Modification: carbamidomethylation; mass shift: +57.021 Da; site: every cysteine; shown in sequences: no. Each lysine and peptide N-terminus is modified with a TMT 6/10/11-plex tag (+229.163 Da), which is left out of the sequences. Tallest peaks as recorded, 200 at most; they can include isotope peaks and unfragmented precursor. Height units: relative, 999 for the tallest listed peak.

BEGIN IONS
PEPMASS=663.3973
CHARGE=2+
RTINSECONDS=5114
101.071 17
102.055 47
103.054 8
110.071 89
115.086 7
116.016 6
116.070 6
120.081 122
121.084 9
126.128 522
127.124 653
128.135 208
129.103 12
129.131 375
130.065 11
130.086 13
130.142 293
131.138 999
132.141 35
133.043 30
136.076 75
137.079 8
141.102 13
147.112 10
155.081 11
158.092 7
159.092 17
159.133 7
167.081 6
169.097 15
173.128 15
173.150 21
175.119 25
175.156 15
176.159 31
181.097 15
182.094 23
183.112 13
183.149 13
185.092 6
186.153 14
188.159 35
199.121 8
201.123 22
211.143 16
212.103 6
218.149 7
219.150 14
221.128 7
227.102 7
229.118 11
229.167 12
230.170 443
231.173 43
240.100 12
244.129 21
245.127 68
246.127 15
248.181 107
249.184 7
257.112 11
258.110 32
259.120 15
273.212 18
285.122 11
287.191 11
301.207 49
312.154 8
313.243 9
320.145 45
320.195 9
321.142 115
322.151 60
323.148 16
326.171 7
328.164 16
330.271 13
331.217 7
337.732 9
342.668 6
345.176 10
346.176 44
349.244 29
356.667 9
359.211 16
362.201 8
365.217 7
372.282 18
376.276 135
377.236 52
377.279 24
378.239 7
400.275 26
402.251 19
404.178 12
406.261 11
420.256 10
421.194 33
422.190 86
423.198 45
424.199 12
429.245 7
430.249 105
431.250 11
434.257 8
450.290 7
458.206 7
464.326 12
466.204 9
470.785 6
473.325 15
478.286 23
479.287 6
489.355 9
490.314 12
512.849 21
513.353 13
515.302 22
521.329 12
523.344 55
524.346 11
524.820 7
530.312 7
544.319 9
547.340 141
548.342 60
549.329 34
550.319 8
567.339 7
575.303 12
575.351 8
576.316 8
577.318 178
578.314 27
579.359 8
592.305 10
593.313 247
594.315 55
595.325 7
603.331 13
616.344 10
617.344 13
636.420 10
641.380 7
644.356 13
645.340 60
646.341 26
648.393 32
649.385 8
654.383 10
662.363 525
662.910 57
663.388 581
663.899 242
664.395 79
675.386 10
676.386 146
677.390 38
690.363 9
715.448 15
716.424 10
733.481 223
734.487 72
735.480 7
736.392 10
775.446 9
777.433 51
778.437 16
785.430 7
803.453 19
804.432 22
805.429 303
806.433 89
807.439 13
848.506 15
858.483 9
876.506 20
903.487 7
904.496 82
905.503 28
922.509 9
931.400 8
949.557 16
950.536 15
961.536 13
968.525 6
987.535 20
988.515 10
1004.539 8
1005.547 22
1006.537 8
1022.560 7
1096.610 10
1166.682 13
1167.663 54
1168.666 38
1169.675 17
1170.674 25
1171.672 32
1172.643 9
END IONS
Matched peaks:
ion	m/z
immonium F	120.081
immonium F isotope	121.084
reporter ion	126.128
reporter ion	127.124
reporter ion	128.135
reporter ion	129.131
reporter ion	130.142
reporter ion	131.138
reporter ion isotope	132.141
intact tag	230.170
intact tag isotope	231.173
internal DPL	326.171
a1	349.244
y1	376.276
b1	377.236
y1 isotope	377.279
b1 isotope	378.239
a2	450.290
b2	478.286
b2 isotope	479.287
y2	523.344
y2 isotope	524.346
b3-H2O	575.303
b3	593.313
b3 isotope	594.315
b4	690.363
y4	733.481
y4 isotope	734.487
b5	803.453
y5	848.506
y6	949.557
Putative IDs: {"FTDPLFK": 0.95}
Modifications: only the fixed ones; Chemical formula: C59[13C]8H102N10[15N]2O15; Calculated mass: 1324.7797 Da; Precursor error: +0.3 ppm; Order not fixed by the main ion series: none

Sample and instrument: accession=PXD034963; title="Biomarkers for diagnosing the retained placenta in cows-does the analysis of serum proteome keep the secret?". The sample originates from Bos taurus. Sample conditions: material: serum; time: 12-24 h after calving; mixed groups: retained placenta and physiologic puerperium samples plus pooled internal standard. The digesting enzyme was trypsin. Instrument: Q Exactive.